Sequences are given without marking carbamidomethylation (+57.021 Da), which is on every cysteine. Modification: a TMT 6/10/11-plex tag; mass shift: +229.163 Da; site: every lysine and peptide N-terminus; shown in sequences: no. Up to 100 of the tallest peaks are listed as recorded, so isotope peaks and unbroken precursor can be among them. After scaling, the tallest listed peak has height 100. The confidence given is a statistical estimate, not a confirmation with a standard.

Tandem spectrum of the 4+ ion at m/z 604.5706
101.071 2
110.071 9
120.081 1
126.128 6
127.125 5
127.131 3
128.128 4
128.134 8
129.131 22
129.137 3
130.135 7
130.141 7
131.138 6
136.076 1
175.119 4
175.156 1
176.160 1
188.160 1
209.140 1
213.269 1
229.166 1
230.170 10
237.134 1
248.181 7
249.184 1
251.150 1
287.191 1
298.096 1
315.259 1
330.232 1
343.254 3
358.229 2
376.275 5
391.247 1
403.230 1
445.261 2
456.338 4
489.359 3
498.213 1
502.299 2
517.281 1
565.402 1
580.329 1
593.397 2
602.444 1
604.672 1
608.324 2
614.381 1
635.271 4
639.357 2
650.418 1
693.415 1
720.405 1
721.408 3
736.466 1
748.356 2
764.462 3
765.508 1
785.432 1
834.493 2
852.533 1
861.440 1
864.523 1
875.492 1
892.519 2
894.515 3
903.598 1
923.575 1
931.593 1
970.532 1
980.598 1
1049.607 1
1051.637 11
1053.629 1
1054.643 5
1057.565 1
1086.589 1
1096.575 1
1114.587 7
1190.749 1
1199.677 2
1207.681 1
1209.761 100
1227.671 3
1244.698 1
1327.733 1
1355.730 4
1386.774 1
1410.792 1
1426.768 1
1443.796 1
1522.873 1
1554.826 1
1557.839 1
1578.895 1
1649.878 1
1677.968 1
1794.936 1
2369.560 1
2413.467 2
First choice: RVEPVCSGLQAQILHCYR 0.99
Molecular formula: C101[13C]4H172N31[15N]O29S2 | Monoisotopic mass: 2414.2514 Da | Precursor error: +0.8 ppm | Cleavages seen: 12 of 17 | Source protein: MICOS complex subunit MIC25 (CHCHD6, Q9BRQ6) | Position in protein: 192-209 | Protein's organism: Homo sapiens | Precursor neutral mass: 2414.253 Da | Residues whose order the peaks leave open: R1-E3, P4-C6, C16-Y17
Annotation:
129.131  reporter
230.170  tag ion
110.071  immonium H
128.134  reporter
130.141  reporter
130.135  reporter
1114.587  b8
131.138  reporter
126.128  reporter
127.125  reporter
128.128  reporter
1355.730  b10
635.271  y4
175.119  y1
1227.671  b9
127.131  reporter
129.137  reporter
748.356  y5
101.071  immonium Q
1199.677  a9
498.213  y3
1426.768  b11
861.440  y6
1554.826  b12
614.381  b3
1057.565  b7
970.532  b6
1096.575  b8-H2O
136.076  immonium Y
1327.733  a10
1086.589  a8

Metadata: Sampled organism(s): Homo sapiens. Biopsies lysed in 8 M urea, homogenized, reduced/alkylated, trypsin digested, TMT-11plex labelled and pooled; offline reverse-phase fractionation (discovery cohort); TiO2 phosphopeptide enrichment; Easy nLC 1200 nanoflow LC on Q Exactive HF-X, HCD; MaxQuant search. Experimental condition: material: esophageal biopsy; multiplexed: Barrett's esophagus, paired adjacent normal and non-Barrett's control biopsies. The protease here was trypsin. Data acquired on Q Exactive HF-X. Charge deconvolution was applied to those fragments whose charge was readable.